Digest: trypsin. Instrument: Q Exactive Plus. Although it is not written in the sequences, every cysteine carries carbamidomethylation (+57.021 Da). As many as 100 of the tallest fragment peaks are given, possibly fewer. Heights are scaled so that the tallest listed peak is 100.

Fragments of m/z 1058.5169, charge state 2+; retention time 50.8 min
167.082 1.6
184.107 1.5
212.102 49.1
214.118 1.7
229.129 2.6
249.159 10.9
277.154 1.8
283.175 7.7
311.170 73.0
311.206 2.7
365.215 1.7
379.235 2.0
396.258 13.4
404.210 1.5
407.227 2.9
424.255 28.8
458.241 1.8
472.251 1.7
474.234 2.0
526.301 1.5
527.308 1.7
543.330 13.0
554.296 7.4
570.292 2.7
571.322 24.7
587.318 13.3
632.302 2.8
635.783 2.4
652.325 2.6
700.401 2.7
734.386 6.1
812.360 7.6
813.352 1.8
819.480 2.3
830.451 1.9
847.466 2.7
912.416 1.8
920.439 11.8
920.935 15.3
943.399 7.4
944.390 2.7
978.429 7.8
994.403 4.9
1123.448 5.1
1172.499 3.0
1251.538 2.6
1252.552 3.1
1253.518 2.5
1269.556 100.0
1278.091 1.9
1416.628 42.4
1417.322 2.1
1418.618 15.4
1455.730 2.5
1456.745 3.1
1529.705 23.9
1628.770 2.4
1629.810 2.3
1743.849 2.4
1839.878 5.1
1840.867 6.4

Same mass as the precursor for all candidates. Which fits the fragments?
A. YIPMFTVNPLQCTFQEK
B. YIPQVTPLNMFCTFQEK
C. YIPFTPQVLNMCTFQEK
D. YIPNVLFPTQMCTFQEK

Pick D, YIPNVLFPTQMCTFQEK. Match counts for b and y ions: 7 for A, 7 for B, 8 for C and 16 for D.

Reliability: 0.99
Ion assignments:
ion	m/z
int(PN-CO)	184.11
int(PN)	212.10
int(NV)	214.12
a2	249.16
b2	277.15
int(PNV)	311.17
y3	404.21
int(IPNV)	424.26
int(FPTQ)	474.23
b5-NH3	570.29
int(PNVLF)	571.32
b5	587.32
y5	652.33
b6	700.40
y6	812.36
b7-NH3	830.45
b7	847.47
y15++	920.44
y15++ M+1	920.94
y7	943.40
y9	1172.50
y10-H2O	1251.54
y10-H2O M+1	1252.55
y10	1269.56
y11	1416.63
y12	1529.71
y13	1628.77
y15	1839.88
b15	1840.87